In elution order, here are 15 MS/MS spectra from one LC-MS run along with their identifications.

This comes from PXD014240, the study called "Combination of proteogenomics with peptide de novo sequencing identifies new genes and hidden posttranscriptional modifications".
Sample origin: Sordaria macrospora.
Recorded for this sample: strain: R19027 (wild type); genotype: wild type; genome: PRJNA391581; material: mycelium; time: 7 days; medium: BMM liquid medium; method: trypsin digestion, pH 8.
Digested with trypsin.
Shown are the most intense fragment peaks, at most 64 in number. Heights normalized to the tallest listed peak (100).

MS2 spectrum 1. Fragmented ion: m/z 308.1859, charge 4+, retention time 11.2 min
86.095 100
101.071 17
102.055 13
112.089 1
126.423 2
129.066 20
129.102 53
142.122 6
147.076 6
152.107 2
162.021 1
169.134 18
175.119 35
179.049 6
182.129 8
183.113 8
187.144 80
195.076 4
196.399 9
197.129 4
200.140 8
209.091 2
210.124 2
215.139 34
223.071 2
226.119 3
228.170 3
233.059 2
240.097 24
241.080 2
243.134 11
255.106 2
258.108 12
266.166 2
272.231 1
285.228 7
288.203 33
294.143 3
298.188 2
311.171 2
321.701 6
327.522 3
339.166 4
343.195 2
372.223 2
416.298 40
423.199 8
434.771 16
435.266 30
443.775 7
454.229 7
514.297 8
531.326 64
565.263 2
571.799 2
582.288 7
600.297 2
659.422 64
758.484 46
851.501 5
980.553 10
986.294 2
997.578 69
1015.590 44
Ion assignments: y1 at 175.119, y2 at 288.203, y3 at 416.298, y4 at 531.326, y4^2+ at 266.166, y5 at 659.422, y6 at 758.484, y7^2+ at 443.775, y8 at 1015.590, b2 at 215.139, y3-NH3^2+ at 200.140, y4-NH3 at 514.297, y5-NH3^2+ at 321.701, y7-H2O^2+ at 434.771, y7-NH3^2+ at 435.266, y8-H2O at 997.578, b2-H2O at 197.129, b4-H2O at 454.229, a2 at 187.144, internal-VK at 228.170, internal-EQ-H2O at 240.097, internal-LE at 243.134, internal-EQ at 258.108, internal-VKD at 343.195, internal-KDK at 372.223, immonium L/I at 86.095, immonium Q at 101.071, immonium E at 102.055, immonium R-NH3 at 112.089
Peptide candidates:
1) TLEQVKDKIR (0.99)
Elemental formula: C53H96N16O17; Theoretical neutral mass: 1228.7139 Da; Backbone bonds with an ion: 8 of 9; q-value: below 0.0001; From protein: Leukotriene A-4 hydrolase homolog (SMACR_09169, A0A8S9A0X3); Residues whose order the peaks leave open: T1-L2

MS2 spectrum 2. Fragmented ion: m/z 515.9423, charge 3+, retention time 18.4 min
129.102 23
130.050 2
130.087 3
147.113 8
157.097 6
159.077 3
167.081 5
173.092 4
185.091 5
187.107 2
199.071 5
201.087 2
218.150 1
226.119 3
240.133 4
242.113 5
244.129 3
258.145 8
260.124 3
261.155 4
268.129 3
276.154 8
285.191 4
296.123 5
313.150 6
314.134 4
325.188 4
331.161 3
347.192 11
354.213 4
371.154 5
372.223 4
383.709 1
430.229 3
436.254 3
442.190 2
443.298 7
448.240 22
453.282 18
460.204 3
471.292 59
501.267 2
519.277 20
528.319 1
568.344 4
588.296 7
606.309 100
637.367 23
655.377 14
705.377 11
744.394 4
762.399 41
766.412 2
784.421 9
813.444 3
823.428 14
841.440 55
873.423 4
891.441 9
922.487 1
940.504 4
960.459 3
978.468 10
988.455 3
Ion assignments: y1 at 147.113, y2 at 276.154, y3 at 347.192, y4 at 448.240, y5 at 519.277, y6 at 606.309, y7 at 705.377, y8 at 762.399, y9 at 891.441, y10 at 978.468, b3 at 285.191, b4 at 372.223, b5 at 471.292, b6 at 568.344, b7 at 655.377, b8 at 784.421, b9 at 841.440, b10 at 940.504, y1-H2O at 129.102, y1-NH3 at 130.087, y2-H2O at 258.145, y4-H2O at 430.229, y5-H2O at 501.267, y6-H2O at 588.296, y8-H2O at 744.394, y9-H2O at 873.423, y10-H2O at 960.459, b4-H2O at 354.213, b5-H2O at 453.282, b7-H2O at 637.367, b8-H2O at 766.412, b8-H2O^2+ at 383.709, b9-H2O at 823.428, a5 at 443.298, a9 at 813.444, internal-GV at 157.097, internal-SA at 159.077, internal-PS-H2O at 167.081, internal-AT at 173.092, internal-PS at 185.091, internal-VS at 187.107, internal-AE at 201.087, internal-GVS-H2O at 226.119, internal-SAT-H2O at 242.113, internal-GVS at 244.129, internal-SAT at 260.124, internal-PSE-H2O at 296.123, internal-PSE at 314.134, internal-SATA at 331.161, internal-PSEG at 371.154
Peptide candidates:
1) KGVSVPSEGVSATAEK (0.99)
Elemental formula: C65H112N18O25; Theoretical neutral mass: 1544.8046 Da; Backbone bonds with an ion: 13 of 15; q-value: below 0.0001; From protein: Transcription factor BYE1 (SMACR_06968, A0A8S8ZGK4); Residues whose order the peaks leave open: K1-V3

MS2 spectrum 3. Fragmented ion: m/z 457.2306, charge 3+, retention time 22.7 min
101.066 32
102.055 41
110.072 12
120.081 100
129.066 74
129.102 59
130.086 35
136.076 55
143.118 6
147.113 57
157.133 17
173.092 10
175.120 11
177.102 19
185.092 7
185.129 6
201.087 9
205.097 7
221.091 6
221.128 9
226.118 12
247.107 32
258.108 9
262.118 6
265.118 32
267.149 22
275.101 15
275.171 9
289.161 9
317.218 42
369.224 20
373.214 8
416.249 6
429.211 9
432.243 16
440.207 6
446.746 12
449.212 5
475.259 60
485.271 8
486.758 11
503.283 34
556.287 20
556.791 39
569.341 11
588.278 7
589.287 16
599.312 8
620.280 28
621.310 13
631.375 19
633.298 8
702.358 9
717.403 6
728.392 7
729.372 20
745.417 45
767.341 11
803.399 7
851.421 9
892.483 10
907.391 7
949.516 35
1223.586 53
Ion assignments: y1 at 147.113, y3 at 317.218, y4 at 432.243, y5 at 503.283, y6 at 631.375, y7 at 745.417, y7^2+ at 373.214, y8 at 892.483, y8^2+ at 446.746, y9 at 949.516, y9^2+ at 475.259, y10^2+ at 556.791, y11^2+ at 621.310, b2 at 129.066, b3 at 258.108, y1-H2O at 129.102, y1-NH3 at 130.086, y5-H2O at 485.271, y7-NH3 at 728.392, internal-AE-CO at 173.092, internal-GF-CO at 177.102, internal-AE at 201.087, internal-GF at 205.097, internal-YG at 221.091, internal-FN at 262.118, internal-NKAD at 429.211, immonium E at 102.055, immonium F at 120.081, immonium Y at 136.076
Peptide candidates:
1) GAEYGFNKADGLK (0.99)
Elemental formula: C61H92N16O20; Theoretical neutral mass: 1368.6674 Da; Backbone bonds with an ion: 10 of 12; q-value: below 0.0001; From protein: arginine--tRNA ligase (SMACR_08028, A0A8S8ZRE2); Residues whose order the peaks leave open: G1-A2, G11-L12

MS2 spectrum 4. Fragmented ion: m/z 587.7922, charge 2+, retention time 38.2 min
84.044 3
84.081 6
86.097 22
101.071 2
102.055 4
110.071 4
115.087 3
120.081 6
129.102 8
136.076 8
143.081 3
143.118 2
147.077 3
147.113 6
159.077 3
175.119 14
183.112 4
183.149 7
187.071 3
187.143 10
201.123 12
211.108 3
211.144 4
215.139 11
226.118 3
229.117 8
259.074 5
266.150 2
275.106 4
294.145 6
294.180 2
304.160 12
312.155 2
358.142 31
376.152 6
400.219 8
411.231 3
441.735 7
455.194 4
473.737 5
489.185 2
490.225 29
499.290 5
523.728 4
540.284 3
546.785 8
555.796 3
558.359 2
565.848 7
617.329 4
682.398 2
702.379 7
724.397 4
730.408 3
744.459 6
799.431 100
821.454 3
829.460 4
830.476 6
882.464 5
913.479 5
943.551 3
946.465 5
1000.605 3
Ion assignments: y1 at 175.119, y2 at 304.160, y4 at 490.225, y6 at 702.379, y7 at 799.431, y7^2+ at 400.219, y8 at 946.465, y8^2+ at 473.737, b2 at 229.117, b3 at 376.152, y8-CH4SO at 882.464, y8-CH4SO^2+ at 441.735, b2-H2O at 211.108, b3-CH4SO at 312.155, b3-H2O at 358.142, b4-H2O at 455.194, a1 at 102.055, a2 at 201.123, parent-CH4SO^2+ at 555.796, internal-GE-CO at 159.077, internal-PL-CO at 183.149, internal-GE at 187.071, internal-PL at 211.144, immonium E-H2O at 84.044, immonium L/I at 86.097
Peptide candidates:
1) EVM(ox)PLVGEER (0.99)
Elemental formula: C49H83N13O18S; Theoretical neutral mass: 1173.5700 Da; Backbone bonds with an ion: 6 of 9; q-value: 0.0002; From protein: DNA mismatch repair protein HSM3 N-terminal domain-containing protein (SMACR_09050, A0A8S8ZKG2); Residues whose order the peaks leave open: E1-V2, L5-V6, G7-E8

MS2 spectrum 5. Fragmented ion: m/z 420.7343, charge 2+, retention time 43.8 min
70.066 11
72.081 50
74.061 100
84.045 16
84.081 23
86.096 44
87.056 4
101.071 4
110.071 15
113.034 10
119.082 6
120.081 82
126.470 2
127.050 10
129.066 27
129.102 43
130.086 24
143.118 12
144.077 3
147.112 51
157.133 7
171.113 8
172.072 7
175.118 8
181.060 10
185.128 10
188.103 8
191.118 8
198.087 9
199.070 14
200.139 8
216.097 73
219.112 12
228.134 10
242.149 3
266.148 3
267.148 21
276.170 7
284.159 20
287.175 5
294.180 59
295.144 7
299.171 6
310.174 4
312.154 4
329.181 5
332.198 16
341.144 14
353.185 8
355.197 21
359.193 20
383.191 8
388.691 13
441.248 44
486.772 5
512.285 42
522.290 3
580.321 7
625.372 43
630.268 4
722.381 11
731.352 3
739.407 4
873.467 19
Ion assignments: y1 at 147.112, y2 at 294.180, y3 at 441.248, y4 at 512.285, y5 at 625.372, y6 at 739.407, b2 at 216.097, b3 at 329.181, y1-H2O at 129.102, y1-NH3 at 130.086, y2-H2O at 276.170, y6-NH3 at 722.381, b2-H2O at 198.087, b2-NH3 at 199.070, b3-NH3 at 312.154, b4-NH3 at 383.191, a1 at 74.061, a2 at 188.103, internal-LA-CO at 157.133, internal-LA at 185.128, internal-AF-CO at 191.118, internal-NL-CO at 200.139, internal-AF at 219.112, internal-NL at 228.134, internal-FF-CO at 267.148, internal-FF at 295.144, internal-NLA at 299.171, internal-LAF at 332.198, immonium K-NH3 at 84.081, immonium L/I at 86.096, immonium N at 87.056, immonium F at 120.081
Peptide candidates:
1) TNLAFFK (0.99)
Elemental formula: C41H61N9O10; Theoretical neutral mass: 839.4541 Da; Backbone bonds with an ion: 6 of 6; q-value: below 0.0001; From protein: Glucoamylase (SMACR_01752, A0A8S9A5B1); Residues whose order the peaks leave open: none

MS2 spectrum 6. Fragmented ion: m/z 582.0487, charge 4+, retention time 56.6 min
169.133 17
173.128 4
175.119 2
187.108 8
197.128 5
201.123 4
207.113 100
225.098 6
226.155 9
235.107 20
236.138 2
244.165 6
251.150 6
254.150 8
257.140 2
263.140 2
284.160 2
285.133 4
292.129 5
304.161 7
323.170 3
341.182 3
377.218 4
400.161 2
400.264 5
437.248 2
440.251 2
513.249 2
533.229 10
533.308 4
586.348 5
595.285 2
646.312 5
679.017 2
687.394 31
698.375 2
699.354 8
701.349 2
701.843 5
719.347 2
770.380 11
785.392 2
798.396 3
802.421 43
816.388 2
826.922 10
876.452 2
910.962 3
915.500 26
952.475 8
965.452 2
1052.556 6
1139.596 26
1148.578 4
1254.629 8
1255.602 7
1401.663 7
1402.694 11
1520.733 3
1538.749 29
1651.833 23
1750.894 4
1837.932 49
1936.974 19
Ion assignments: y2 at 244.165, y3 at 400.264, y4 at 586.348, y5 at 687.394, y6 at 802.421, y7 at 915.500, y8 at 1052.556, y9 at 1139.596, y10 at 1254.629, y11^2+ at 701.349, y12 at 1538.749, y13 at 1651.833, y14 at 1750.894, y15 at 1837.932, b2 at 235.107, b3 at 292.129, y2-H2O at 226.155, y6-NH3 at 785.392, y12-H2O at 1520.733, y15-NH3^2+ at 910.962, b12-H2O at 1255.602, a2 at 207.113, internal-PV-CO at 169.133, internal-VS at 187.108, internal-PV at 197.128, internal-SH at 225.098, internal-IH at 251.150, internal-GPV at 254.150, internal-HF-CO at 257.140, internal-PVS at 284.160, internal-HF at 285.133, internal-GPVS at 341.182, internal-HFD at 400.161, internal-SVIH at 437.248
Peptide candidates:
1) AYGPVSVIHFDSHLDTWRPK (0.99)
Elemental formula: C108H157N29O29; Theoretical neutral mass: 2324.1702 Da; Backbone bonds with an ion: 16 of 19; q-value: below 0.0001; From protein: agmatinase (SMACR_04037, A0A8S8ZX87); Residues whose order the peaks leave open: A1-Y2, P4-V5, P19-K20

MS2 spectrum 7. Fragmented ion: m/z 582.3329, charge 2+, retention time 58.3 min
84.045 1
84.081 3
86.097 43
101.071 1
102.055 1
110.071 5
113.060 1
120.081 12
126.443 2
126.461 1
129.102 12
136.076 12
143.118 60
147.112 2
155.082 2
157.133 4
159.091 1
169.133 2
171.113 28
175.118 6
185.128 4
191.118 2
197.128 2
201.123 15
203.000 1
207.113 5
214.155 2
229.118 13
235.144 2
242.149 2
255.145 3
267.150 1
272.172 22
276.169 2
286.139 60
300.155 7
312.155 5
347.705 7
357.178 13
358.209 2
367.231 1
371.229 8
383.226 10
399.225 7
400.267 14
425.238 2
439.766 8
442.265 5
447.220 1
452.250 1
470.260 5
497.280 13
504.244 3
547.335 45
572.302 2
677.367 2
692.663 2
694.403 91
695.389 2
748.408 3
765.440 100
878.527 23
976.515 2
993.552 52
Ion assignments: y1 at 175.118, y2 at 272.172, y3 at 400.267, y4 at 547.335, y5 at 694.403, y5^2+ at 347.705, y6 at 765.440, y6^2+ at 383.226, y7 at 878.527, y7^2+ at 439.766, y8 at 993.552, y8^2+ at 497.280, b2 at 171.113, b3 at 286.139, b4 at 399.225, b5 at 470.260, y2-NH3 at 255.145, y6-NH3 at 748.408, b5-H2O at 452.250, a2 at 143.118, a4 at 371.229, a5 at 442.265, internal-LA-CO at 157.133, internal-LA at 185.128, internal-ID-CO at 201.123, internal-ID at 229.118, internal-FK at 276.169, internal-DLA at 300.155, internal-DLAF at 447.220, immonium K-NH3 at 84.081, immonium L/I at 86.097, immonium F at 120.081
Peptide candidates:
1) GIDLAFFKPR (0.99)
Elemental formula: C56H86N14O13; Theoretical neutral mass: 1162.6499 Da; Backbone bonds with an ion: 8 of 9; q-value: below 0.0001; From protein: Peptide hydrolase (SMACR_04453, A0A8S9A121); Residues whose order the peaks leave open: G1-I2

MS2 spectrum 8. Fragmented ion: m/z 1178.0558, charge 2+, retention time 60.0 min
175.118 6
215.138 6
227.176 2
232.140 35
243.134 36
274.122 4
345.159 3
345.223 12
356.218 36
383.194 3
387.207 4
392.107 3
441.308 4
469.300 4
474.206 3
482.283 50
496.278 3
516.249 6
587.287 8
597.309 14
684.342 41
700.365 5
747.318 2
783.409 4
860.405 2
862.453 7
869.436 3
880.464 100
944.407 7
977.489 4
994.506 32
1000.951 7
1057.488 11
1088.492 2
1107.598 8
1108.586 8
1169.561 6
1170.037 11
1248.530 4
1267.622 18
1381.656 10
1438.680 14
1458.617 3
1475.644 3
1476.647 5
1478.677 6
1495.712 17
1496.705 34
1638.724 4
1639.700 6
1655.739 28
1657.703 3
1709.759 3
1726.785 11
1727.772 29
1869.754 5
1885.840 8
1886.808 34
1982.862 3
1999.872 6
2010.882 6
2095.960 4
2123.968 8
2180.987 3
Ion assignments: y1 at 175.118, y2 at 232.140, y3 at 345.223, y4 at 482.283, y5 at 597.309, y6 at 684.342, y7 at 783.409, y8 at 880.464, y9 at 994.506, y10 at 1107.598, y11 at 1267.622, y12 at 1381.656, y13 at 1438.680, y14 at 1495.712, y15 at 1655.739, y16 at 1726.785, y17 at 1886.808, y18 at 1999.872, b2 at 243.134, b3 at 356.218, b4 at 469.300, b6 at 700.365, b7 at 860.405, b10 at 1088.492, b11 at 1248.530, b13 at 1475.644, b18 at 2010.882, b19 at 2123.968, b20 at 2180.987, y8-H2O at 862.453, y9-NH3 at 977.489, y14-NH3 at 1478.677, y15-NH3 at 1638.724, y16-NH3 at 1709.759, y18-NH3 at 1982.862, y19-NH3 at 2095.960, b13-NH3 at 1458.617, a2 at 215.138, a4 at 441.308, internal-LL at 227.176, internal-LC(cam) at 274.122, internal-LC(cam)A at 345.159, internal-LLC(cam) at 387.207, internal-C(cam)AC(cam) at 392.107, internal-ELLC(cam) at 516.249, b13 M+1 at 1476.647
Peptide candidates:
1) IELLC(cam)AC(cam)GGNC(cam)LNPVSDHIGR (0.99)
Elemental formula: C96H159N31O32S3; Theoretical neutral mass: 2354.0930 Da; Backbone bonds with an ion: 19 of 20; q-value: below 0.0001; From protein: Uncharacterized protein (SMACR_07978, A0A8S8ZTL5); Residues whose order the peaks leave open: I1-E2

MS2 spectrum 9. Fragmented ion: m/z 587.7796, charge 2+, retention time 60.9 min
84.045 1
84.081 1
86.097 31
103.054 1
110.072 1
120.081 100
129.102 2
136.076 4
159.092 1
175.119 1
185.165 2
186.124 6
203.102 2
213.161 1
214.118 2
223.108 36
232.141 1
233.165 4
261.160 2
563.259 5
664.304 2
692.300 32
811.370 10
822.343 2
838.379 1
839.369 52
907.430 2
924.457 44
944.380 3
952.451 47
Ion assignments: y2 at 223.108, b4 at 563.259, b5 at 692.300, b6 at 839.369, b7 at 952.451, b6-NH3 at 822.343, a5 at 664.304, a6 at 811.370, a7 at 924.457, internal-FL-CO at 233.165, internal-FL at 261.160, immonium E-H2O at 84.045, immonium L/I at 86.097, immonium F at 120.081, immonium Y at 136.076
Peptide candidates:
1) RNYEEFLFG (0.99)
Elemental formula: C55H75N13O16; Theoretical neutral mass: 1173.5455 Da; Backbone bonds with an ion: 4 of 8; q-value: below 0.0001; From protein: Cut9 interacting protein Scn1 (SMACR_01680, A0A8S8ZYQ2); Residues whose order the peaks leave open: R1-E4, F8-G9

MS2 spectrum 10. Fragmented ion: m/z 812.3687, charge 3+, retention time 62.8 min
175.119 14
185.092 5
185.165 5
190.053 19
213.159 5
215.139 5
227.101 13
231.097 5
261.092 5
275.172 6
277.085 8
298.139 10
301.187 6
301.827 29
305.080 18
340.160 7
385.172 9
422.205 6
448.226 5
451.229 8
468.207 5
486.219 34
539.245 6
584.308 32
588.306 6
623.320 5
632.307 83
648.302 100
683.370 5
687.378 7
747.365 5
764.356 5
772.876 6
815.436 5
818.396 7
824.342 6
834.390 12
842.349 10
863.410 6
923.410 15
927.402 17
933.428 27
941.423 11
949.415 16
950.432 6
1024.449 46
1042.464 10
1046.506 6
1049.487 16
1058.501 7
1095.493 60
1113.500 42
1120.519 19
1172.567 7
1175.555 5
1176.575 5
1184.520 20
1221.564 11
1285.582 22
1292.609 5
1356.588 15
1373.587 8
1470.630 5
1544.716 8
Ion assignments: y2 at 275.172, y3 at 422.205, y5 at 648.302, y6 at 747.365, y7 at 834.390, y8 at 949.415, b2 at 185.092, b4 at 385.172, b5 at 486.219, b9 at 842.349, b10 at 941.423, b11 at 1042.464, b12 at 1113.500, b14 at 1373.587, y6-CH4SO at 683.370, b5-H2O at 468.207, b9-H2O at 824.342, b10-H2O at 923.410, b11-H2O at 1024.449, b12-H2O at 1095.493, internal-PE at 227.101, internal-ME at 261.092, internal-EM(ox) at 277.085, internal-PEA at 298.139
Peptide candidates:
1) SPEATPDGSVTAMELDSVPEM(ox)QK (0.90)
2) SPEATPDGSVTAM(ox)ELDSVPEMQK (0.10)
Too few site-determining ions to place the modification firmly.
Elemental formula: C100H163N25O41S2; Theoretical neutral mass: 2434.0880 Da; Backbone bonds with an ion: 14 of 22; From protein: PPM-type phosphatase domain-containing protein (SMACR_12795, A0A8S8ZX56); Residues whose order the peaks leave open: S1-P2, E3-A4, P6-S9, M13-E14, P19-E20, Q22-K23
Probable co-eluting peptide: GPNATAWNM(ox)AFSWR, charge 2, m/z 812.87; its peaks: y1 at 175.119, b4 at 340.160, y3 at 448.226, y9 at 1184.520, y10 at 1285.582

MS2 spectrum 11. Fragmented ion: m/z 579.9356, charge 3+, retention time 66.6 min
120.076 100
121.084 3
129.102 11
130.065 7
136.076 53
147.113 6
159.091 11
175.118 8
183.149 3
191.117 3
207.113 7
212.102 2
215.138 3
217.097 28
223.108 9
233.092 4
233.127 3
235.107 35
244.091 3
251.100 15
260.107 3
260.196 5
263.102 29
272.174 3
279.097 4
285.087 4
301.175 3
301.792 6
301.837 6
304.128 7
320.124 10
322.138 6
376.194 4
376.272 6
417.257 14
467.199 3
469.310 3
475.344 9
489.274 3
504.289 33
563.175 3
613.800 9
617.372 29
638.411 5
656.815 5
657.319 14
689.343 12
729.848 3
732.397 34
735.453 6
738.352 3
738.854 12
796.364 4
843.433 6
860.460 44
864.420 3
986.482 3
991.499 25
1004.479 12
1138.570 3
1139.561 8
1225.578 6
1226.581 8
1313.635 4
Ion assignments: y1 at 147.113, y4 at 417.257, y5 at 504.289, y6 at 617.372, y7 at 732.397, y8 at 860.460, y9 at 991.499, y10 at 1138.570, y12^2+ at 656.815, y13^2+ at 738.352, b2 at 263.102, y1-H2O at 129.102, y8-NH3 at 843.433, a2 at 235.107, internal-YS-CO at 223.108, internal-YS-H2O at 233.092, internal-QD at 244.091, internal-YS at 251.100, internal-MQ at 260.107, internal-DY at 279.097, internal-SSF-H2O at 304.128, internal-SSF at 322.138, immonium Y at 136.076
Peptide candidates:
1) FDYSSFMQDLSGGRK (0.99)
Elemental formula: C76H112N20O25S; Theoretical neutral mass: 1736.7828 Da; Backbone bonds with an ion: 10 of 14; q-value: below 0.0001; From protein: ADP-ribosylation factor GTPase-activating protein (SMACR_00610, A0A8S8ZLM3); Residues whose order the peaks leave open: F1-D2, G12-R14

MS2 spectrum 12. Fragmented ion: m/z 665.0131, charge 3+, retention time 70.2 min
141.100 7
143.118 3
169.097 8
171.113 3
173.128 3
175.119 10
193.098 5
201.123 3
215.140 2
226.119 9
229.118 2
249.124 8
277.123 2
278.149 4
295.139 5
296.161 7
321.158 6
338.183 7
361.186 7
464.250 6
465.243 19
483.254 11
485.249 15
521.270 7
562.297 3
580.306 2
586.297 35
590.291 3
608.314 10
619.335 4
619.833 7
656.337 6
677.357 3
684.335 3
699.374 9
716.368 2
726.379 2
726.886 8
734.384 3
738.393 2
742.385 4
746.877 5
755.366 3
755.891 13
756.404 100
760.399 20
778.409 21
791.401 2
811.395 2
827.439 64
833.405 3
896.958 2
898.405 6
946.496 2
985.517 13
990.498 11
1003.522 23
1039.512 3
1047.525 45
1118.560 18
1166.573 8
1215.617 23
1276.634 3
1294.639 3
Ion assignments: y1 at 175.119, y2 at 338.183, y3 at 485.249, y4 at 586.297, y5 at 699.374, y6 at 756.404, y7 at 827.439, y8 at 990.498, y9 at 1047.525, y10 at 1118.560, y11 at 1215.617, y11^2+ at 608.314, y14^2+ at 755.891, b2 at 171.113, b6 at 483.254, b7 at 580.306, b8 at 677.357, b9 at 778.409, b11 at 946.496, b12 at 1003.522, b13 at 1166.573, b15 at 1294.639, y2-NH3 at 321.158, y6-H2O at 738.393, y14-H2O^2+ at 746.877, b6-H2O at 465.243, b7-H2O at 562.297, b9-H2O at 760.399, b12-H2O at 985.517, b15-H2O at 1276.634, a2 at 143.118, internal-PA-CO at 141.100, internal-PA at 169.097, internal-LT at 215.140, internal-PAG at 226.119, internal-TF at 249.124, internal-TPP-H2O at 278.149, internal-TPP at 296.161, internal-PPTPA at 464.250, internal-PPTPAG at 521.270
Peptide candidates:
1) LGPGGTPPTPAGYAGLTFYR (0.99)
Elemental formula: C93H137N23O26; Theoretical neutral mass: 1992.0105 Da; Backbone bonds with an ion: 15 of 19; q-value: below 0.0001; From protein: Luciferase domain-containing protein (SMACR_01606, A0A8S9A0P6); Residues whose order the peaks leave open: L1-G2, P3-T6

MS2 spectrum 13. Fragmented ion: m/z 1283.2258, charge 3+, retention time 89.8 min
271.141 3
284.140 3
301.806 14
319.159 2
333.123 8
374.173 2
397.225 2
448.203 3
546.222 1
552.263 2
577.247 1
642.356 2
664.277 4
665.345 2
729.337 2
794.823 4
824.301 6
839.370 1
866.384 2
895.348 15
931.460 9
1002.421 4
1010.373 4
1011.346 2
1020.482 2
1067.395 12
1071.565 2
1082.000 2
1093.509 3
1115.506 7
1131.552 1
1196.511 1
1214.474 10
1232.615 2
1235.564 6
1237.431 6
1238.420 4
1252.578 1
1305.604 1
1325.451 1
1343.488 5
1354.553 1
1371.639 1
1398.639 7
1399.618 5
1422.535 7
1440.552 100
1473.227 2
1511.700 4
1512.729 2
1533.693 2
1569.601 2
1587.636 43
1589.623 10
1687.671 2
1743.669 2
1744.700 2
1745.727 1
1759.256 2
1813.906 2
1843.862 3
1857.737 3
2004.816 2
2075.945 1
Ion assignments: y3 at 319.159, y4 at 448.203, y5 at 577.247, y6 at 664.277, y7 at 824.301, y8 at 895.348, y9 at 1010.373, y10 at 1067.395, y11 at 1214.474, y12 at 1343.488, y13 at 1440.552, y14 at 1587.636, y17 at 1857.737, y18 at 2004.816, b4 at 333.123, b7 at 729.337, b11 at 1093.509, b18 at 1843.862, y13-H2O at 1422.535, y14-H2O at 1569.601, internal-NGV at 271.141, internal-PW at 284.140, internal-FPE at 374.173, internal-PWL at 397.225, internal-PEFGD at 546.222
Peptide candidates:
1) GAGM(ox)PWLGAVHGSDTNYIFNGVFPEFGDAC(cam)SEEDGK (0.90)
Elemental formula: C169H239N43O57S2; Theoretical neutral mass: 3846.6566 Da; Backbone bonds with an ion: 17 of 35; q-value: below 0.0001; From protein: Carboxylesterase type B domain-containing protein (SMACR_05619, A0A8S8ZQJ7); Residues whose order the peaks leave open: G1-M4, P5-L7, G8-H11, G12-I18, N20-V22, D34-K36

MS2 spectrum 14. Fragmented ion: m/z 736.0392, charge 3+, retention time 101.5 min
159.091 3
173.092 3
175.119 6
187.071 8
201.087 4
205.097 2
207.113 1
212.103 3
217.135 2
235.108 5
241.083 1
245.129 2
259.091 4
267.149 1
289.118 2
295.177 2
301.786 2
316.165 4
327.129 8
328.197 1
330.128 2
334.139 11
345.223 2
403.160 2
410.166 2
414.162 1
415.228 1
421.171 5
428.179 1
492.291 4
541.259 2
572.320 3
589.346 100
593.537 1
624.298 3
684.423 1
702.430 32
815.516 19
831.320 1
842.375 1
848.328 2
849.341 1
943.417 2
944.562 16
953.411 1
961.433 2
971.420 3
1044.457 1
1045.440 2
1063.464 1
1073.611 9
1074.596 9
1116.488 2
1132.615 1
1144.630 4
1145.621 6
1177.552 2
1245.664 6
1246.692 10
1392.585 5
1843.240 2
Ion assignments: y1 at 175.119, y3 at 345.223, y4 at 492.291, y5 at 589.346, y5^2+ at 295.177, y6 at 702.430, y7 at 815.516, y8 at 944.562, y9 at 1073.611, y10 at 1144.630, y11 at 1245.664, b2 at 187.071, b3 at 334.139, b4 at 421.171, b8 at 848.328, b9 at 961.433, y3-NH3 at 328.197, y5-NH3 at 572.320, b4-H2O at 403.160, b8-NH3 at 831.320, b9-H2O at 943.417, b10-H2O at 1044.457, b10-NH3 at 1045.440, b11-NH3 at 1116.488, internal-TA at 173.092, internal-AE at 201.087, internal-FS-CO at 207.113, internal-PN at 212.103, internal-PF-CO at 217.135, internal-FS at 235.108, internal-EE-H2O at 241.083, internal-PF at 245.129, internal-EE at 259.091, internal-PFA at 316.165, internal-PND at 327.129, internal-AEE at 330.128, internal-SPND at 414.162, internal-PNDT at 428.179, internal-PNDTL at 541.259
Peptide candidates:
1) DAFSPNDTLTAEEILPFAVR (0.99)
Elemental formula: C99H152N24O33; Theoretical neutral mass: 2205.0954 Da; Backbone bonds with an ion: 14 of 19; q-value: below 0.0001; From protein: TPR repeat-containing protein (SMACR_07281, A0A8S8ZLY3); Residues whose order the peaks leave open: D1-A2, P5-T8, A18-V19

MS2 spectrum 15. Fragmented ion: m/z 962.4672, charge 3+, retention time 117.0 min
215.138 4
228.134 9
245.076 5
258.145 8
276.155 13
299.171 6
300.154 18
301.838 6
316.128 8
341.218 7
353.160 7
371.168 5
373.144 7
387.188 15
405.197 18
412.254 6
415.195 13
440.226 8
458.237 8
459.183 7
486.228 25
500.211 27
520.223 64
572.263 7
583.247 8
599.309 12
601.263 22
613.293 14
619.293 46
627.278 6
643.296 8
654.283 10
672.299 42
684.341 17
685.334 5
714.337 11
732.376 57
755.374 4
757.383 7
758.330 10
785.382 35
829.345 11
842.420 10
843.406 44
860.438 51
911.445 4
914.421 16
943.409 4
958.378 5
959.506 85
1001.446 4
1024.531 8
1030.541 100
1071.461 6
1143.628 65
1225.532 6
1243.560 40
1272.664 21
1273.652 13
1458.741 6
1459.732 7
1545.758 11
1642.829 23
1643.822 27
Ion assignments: y2 at 276.155, y3 at 405.197, y4 at 520.223, y5 at 619.293, y6 at 732.376, y7 at 860.438, y8 at 959.506, y9 at 1030.541, y10 at 1143.628, y11 at 1272.664, y12 at 1458.741, y13 at 1545.758, y14 at 1642.829, b3 at 300.154, b4 at 486.228, b5 at 601.263, b6 at 672.299, b7 at 785.382, b8 at 914.421, b9 at 1001.446, b12 at 1243.560, y2-H2O at 258.145, y3-H2O at 387.188, y7-H2O at 842.420, y7-NH3 at 843.406, b5-H2O at 583.247, b6-H2O at 654.283, b12-H2O at 1225.532, a4 at 458.237, a7 at 757.383, internal-VQ at 228.134, internal-DE at 245.076, internal-AVQ at 299.171, internal-WE at 316.128, internal-VQL at 341.218, internal-PSW-H2O at 353.160, internal-PSW at 371.168, internal-LAVQ at 412.254, internal-DLW at 415.195, internal-PSWE at 500.211, internal-PSWEL at 613.293, y12 M+1 at 1459.732, y14 M+1 at 1643.822
Peptide candidates:
1) ADLWDAIESGNAPSWELAVQLVDEEK (0.99)
Elemental formula: C128H193N31O45; Theoretical neutral mass: 2884.3767 Da; Backbone bonds with an ion: 20 of 25; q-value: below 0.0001; From protein: Catalase (SMACR_06468, A0A8S8ZN54); Residues whose order the peaks leave open: A1-L3, G10-A12, E25-K26